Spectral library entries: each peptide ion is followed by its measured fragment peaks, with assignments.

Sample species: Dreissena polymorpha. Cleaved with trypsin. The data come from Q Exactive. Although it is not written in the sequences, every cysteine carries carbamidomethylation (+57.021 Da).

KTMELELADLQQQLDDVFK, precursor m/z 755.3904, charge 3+
175.119 155
197.129 101 y3^2
201.123 389 internal DL-CO
204.134 112
212.139 60 b2-H2O
215.139 97 internal EL-CO
229.119 174 internal DL
233.094 99 internal TM
239.114 110
240.098 285
242.150 161 internal LQ
243.132 182 internal EL
257.125 151 internal QQ
284.123 201
294.181 560 y2
299.138 318
300.155 159 internal LAD
330.129 109 internal DDV
344.144 184 internal LDD
353.183 111
362.135 61 internal TME
368.157 162
387.167 144
393.248 197 y3
454.196 61
458.204 112
472.216 61 b4-H2O
508.280 274 y4
551.780 59 y9-H2O^2
582.259 119
583.237 133
603.315 231 b5
604.326 106
623.304 369 y5
685.333 60
703.340 174
714.352 59 b6-H2O
732.360 572 b6
736.385 505 y6
782.874 148
828.415 62 b7-NH3
836.417 161
845.443 352 b7
847.425 361 y7-NH3
864.446 316 y7
916.484 210 b8
923.455 155
957.463 101
974.486 122 y8-H2O
975.480 476 y8-NH3
976.467 215
977.486 64 b17-NH3^2
978.451 119
992.508 263 y8
1013.500 114 b9-H2O
1031.507 999 b9
1086.510 124
1103.539 232 y9-NH3
1120.558 106 y9
1144.593 222 b10
1151.556 59
1272.643 64 b11
1281.609 137
1319.650 132
Assignment confidence: almost certain